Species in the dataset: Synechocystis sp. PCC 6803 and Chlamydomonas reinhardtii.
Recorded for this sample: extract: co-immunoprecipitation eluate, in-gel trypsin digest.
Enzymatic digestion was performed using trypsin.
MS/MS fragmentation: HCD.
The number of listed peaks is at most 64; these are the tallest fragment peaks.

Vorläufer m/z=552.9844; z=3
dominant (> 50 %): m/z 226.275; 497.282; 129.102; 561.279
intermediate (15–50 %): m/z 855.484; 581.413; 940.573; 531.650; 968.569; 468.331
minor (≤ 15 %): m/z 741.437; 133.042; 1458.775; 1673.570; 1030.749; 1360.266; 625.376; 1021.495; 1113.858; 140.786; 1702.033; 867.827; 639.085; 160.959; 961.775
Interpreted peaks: 561.279 is y5; 468.331 is b4; 581.413 is b5; 741.437 is b6; 855.484 is b7; 968.569 is b8; 497.282 is y5-CH4SO; 625.376 is y6-CH4SO; 940.573 is a8; 531.650 is precursor-CH4SO³⁺; 133.042 is immonium C(cam)
Proposed sequence: RVVLLC(cam)NLKPAAM(ox)R [good]
Modified residues: carbamidomethylation on C6 and oxidation on M13 | Monoisotopic mass: 1655.9327 Da | Precursor mass error: -0.8 ppm | Matched intensity: 55% | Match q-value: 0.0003 | Protein: methionine--tRNA ligase (CHLRE_02g087950v5, A0A2K3E124)